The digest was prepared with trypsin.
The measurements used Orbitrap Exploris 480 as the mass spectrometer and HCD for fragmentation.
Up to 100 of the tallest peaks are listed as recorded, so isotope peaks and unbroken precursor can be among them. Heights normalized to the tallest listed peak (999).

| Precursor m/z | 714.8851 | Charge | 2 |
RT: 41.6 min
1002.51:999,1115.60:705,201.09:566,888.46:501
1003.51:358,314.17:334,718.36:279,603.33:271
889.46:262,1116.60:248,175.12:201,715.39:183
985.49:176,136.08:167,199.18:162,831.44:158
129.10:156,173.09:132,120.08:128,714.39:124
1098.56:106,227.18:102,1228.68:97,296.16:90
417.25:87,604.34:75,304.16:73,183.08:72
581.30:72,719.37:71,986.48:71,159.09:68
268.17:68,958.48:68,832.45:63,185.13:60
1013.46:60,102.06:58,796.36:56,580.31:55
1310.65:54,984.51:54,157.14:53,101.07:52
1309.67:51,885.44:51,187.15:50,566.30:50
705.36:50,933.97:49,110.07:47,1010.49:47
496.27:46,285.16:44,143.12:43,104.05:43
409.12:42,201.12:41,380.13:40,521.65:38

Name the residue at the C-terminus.
That is arginine (R).

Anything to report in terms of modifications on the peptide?
Negative.

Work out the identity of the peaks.
y1 +R: 175.12
y2 +E: 304.16
y3 +I: 417.25
y4 +W: 603.33
y5 +D: 718.36
y6 +L: 831.44
y7 +G: 888.46
y8 +N: 1002.51
y9 +L: 1115.60
y10 +I: 1228.68
b2 +EA: 201.09
b3 +I: 314.17
y8-H2O: 984.51
y8-NH3: 985.49
y9-NH3: 1098.56
b2-H2O: 183.08
b3-H2O: 296.16
b6-H2O: 580.31
b6-NH3: 581.30
a1: 102.06
a2: 173.09
int AI-CO: 157.14
int AI: 185.13
int IL-CO: 199.18
int IL: 227.18
int LNG: 285.16
W immonium: 159.09
y4 isotope: 604.34
y6 isotope: 832.45
y7 isotope: 889.46
y8 isotope: 1003.51
y9 isotope: 1116.60

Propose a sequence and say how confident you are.
EAILNGLDWIER [99%]